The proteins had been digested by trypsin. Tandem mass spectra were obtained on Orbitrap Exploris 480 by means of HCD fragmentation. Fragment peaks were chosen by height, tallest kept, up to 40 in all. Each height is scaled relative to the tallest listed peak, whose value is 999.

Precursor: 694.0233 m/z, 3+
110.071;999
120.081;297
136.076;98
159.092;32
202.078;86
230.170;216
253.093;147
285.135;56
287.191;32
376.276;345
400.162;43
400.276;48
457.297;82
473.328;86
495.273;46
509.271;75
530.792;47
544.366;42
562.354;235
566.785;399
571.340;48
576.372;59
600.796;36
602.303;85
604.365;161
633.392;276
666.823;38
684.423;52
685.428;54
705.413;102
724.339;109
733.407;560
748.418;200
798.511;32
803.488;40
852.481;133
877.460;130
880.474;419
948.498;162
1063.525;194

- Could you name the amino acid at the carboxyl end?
  Residue: lysine (K).

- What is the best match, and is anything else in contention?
  [TMT6plex]-GIGFEFHDAEDAWK[TMT6plex]
Reliability: 99%

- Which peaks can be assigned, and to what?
  imm H = 110.071; imm F = 120.081; imm W = 159.092; whole tag = 230.170; int(HD) = 253.093; int(FH) = 285.135; b(1) = 287.191; y(1) = 376.276; int(FHD) = 400.162; b(2) = 400.276; b(3) = 457.297; b(7)++ = 509.271; y(2) = 562.354; b(8)++ = 566.785; a(4) = 576.372; y(8)++ = 600.796; b(9)++ = 602.303; b(4) = 604.365; y(3) = 633.392; b(10)++ = 666.823; a(5) = 705.413; b(11)++ = 724.339; b(5) = 733.407; y(4) = 748.418; a(6) = 852.481; y(5) = 877.460; b(6) = 880.474; y(6) = 948.498; y(7) = 1063.525